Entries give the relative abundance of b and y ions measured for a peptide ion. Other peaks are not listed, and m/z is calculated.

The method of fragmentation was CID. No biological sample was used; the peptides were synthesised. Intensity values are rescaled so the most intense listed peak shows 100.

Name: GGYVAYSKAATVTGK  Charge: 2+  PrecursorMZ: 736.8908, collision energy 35
278.114:16 b_3
305.182:21 y_3
324.190:1 y_7^2
377.182:10 b_4
388.237:1 y_8^2
404.250:9 y_4
431.753:2 y_9^2
448.219:16 b_5
449.227:3 b_9^2
505.298:17 y_5
513.285:10 y_10^2
535.269:2 b_11^2
548.803:27 y_11^2
576.335:20 y_6
598.338:38 y_12^2
611.282:13 b_6
635.327:1 b_13^2
647.372:50 y_7
663.838:1 b_14^2
679.869:21 y_13^2
698.314:7 b_7
708.380:3 y_14^2
775.467:32 y_8
826.409:5 b_8
862.499:82 y_9
897.446:14 b_9
968.484:16 b_10
1025.563:100 y_10
1069.531:6 b_11
1096.600:76 y_11
1168.600:14 b_12
1195.668:7 y_12
1269.647:8 b_13
1326.669:4 b_14
1358.731:1 y_13

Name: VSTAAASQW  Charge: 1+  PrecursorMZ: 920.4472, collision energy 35
288.155:1 b_3
333.156:5 y_2
359.193:1 b_4
420.188:6 y_3
430.230:6 b_5
491.225:12 y_4
501.267:25 b_6
562.262:16 y_5
588.299:12 b_7
633.299:10 y_6
716.357:100 b_8
734.347:15 y_7
821.379:2 y_8

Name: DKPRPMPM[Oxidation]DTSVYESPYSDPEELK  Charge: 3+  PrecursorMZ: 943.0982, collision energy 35
308.171:1 y_5^2
341.182:1 b_3
363.192:1 b_6^2
389.239:2 y_3
409.201:1 y_7^2
485.236:1 b_8^2
490.732:1 y_8^2
497.283:2 b_4
518.282:1 y_4
539.259:4 y_9^2
542.749:4 b_9^2
582.775:7 y_10^2
593.273:2 b_10^2
594.336:1 b_5
615.335:51 y_5
636.789:6 b_11^2
647.296:1 y_11^2
686.323:26 b_12^2
725.376:1 b_6
728.828:4 y_12^2
730.362:7 y_6
767.855:31 b_13^2
778.362:2 y_13^2
817.394:11 y_7
821.878:2 y_14^2
822.429:2 b_7
832.376:77 b_14^2
872.402:4 y_15^2
875.892:100 b_15^2
924.419:6 b_16^2
969.464:2 b_8
980.457:9 y_8
1003.433:1 y_17^2
1005.950:3 b_17^2
1077.510:92 y_9
1084.491:8 b_9
1117.479:1 y_19^2
1155.506:1 b_20^2
1164.542:55 y_10
1185.539:2 b_10
1220.028:2 b_21^2
1272.571:2 b_11
1284.549:18 b_22^2
1292.583:11 y_22^2
1293.584:30 y_11
1341.091:2 b_23^2
1356.630:1 y_23^2
1371.640:7 b_12
1456.648:19 y_12
1534.703:2 b_13
1555.716:2 y_13
1642.748:1 y_14
1663.745:2 b_14
1743.796:2 y_15
1750.777:1 b_15
1858.823:1 y_16

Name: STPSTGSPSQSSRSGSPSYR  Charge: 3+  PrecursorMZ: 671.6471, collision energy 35
189.087:1 b_2
286.140:1 b_3
338.182:1 y_2
373.172:1 b_4
377.180:1 y_7^2
455.230:1 y_8^2
474.219:1 b_5
498.746:1 y_9^2
522.267:1 y_4
531.241:1 b_6
542.263:1 y_10^2
606.292:1 y_11^2
609.299:100 y_5
618.273:1 b_7
630.794:1 b_13^2
649.808:1 y_12^2
698.334:2 y_13^2
702.821:1 b_15^2
715.326:1 b_8
741.850:1 y_14^2
746.337:1 b_16^2
753.353:1 y_7
770.361:6 y_15^2
794.864:1 b_17^2
802.358:1 b_9
838.380:1 b_18^2
864.401:3 y_17^2
912.927:12 y_18^2
930.416:1 b_10
963.451:1 y_19^2
996.486:1 y_9
1017.448:1 b_11
1482.693:1 y_14

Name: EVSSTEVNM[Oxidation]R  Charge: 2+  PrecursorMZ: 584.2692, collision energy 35
175.119:3 y_1
229.118:12 b_2
316.150:4 b_3
322.154:12 y_2
332.658:1 y_5^2
383.182:4 y_6^2
403.182:2 b_4
426.698:11 y_7^2
436.197:100 y_3
470.214:61 y_8^2
504.230:10 b_5
519.748:3 y_9^2
535.266:80 y_4
633.273:10 b_6
664.308:54 y_5
732.341:12 b_7
765.356:34 y_6
846.384:1 b_8
852.388:17 y_7
939.420:53 y_8
993.419:2 b_9

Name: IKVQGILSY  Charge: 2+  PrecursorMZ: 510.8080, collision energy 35
182.081:64 y_1
235.160:1 b_4^2
242.186:16 b_2
269.113:59 y_2
341.255:6 b_3
376.755:1 b_7^2
382.197:71 y_3
454.266:1 y_8^2
469.313:46 b_4
495.281:4 y_4
526.335:3 b_5
552.303:35 y_5
639.419:100 b_6
680.361:9 y_6
752.503:74 b_7
779.430:36 y_7
839.535:58 b_8
907.525:4 y_8

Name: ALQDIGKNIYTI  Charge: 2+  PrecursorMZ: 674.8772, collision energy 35
233.150:29 y_2
313.187:2 b_3
363.711:1 b_7^2
376.221:1 y_6^2
396.213:18 y_3
404.732:1 y_7^2
420.732:1 b_8^2
428.214:9 b_4
461.274:1 y_8^2
477.274:5 b_9^2
509.297:2 y_4
541.298:24 b_5
558.806:21 b_10^2
582.817:15 y_10^2
598.320:6 b_6
609.330:100 b_11^2
623.340:3 y_5
639.359:4 y_11^2
726.414:5 b_7
751.435:5 y_6
808.456:35 y_7
840.457:5 b_8
921.540:4 y_8
953.541:49 b_9
1036.567:8 y_9
1116.605:78 b_10
1164.626:1 y_10
1217.652:2 b_11